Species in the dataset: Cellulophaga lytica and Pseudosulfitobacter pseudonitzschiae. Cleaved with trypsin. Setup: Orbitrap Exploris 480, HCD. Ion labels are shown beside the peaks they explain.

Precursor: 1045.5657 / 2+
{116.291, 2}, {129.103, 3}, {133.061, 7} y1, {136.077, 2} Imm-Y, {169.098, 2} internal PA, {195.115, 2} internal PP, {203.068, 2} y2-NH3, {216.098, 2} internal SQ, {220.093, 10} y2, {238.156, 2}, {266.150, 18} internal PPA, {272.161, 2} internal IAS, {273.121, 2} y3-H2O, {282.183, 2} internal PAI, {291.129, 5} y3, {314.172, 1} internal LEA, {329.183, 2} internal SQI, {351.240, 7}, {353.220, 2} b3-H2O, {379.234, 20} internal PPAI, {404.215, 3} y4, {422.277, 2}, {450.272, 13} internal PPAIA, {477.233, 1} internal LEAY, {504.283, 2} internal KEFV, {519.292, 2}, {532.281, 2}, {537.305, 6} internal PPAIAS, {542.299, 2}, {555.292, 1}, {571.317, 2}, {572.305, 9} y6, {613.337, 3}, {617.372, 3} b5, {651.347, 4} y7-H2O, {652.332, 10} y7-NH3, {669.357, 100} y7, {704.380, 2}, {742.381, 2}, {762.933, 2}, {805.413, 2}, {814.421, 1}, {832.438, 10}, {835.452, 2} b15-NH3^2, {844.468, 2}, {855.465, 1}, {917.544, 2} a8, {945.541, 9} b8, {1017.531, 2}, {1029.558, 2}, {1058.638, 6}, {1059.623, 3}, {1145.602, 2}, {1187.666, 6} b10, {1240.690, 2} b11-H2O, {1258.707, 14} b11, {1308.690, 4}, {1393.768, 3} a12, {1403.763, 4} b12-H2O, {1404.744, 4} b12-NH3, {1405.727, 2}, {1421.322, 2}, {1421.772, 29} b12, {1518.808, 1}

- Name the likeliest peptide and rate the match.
  IKEFVSQILEAYPPAIASN 0.99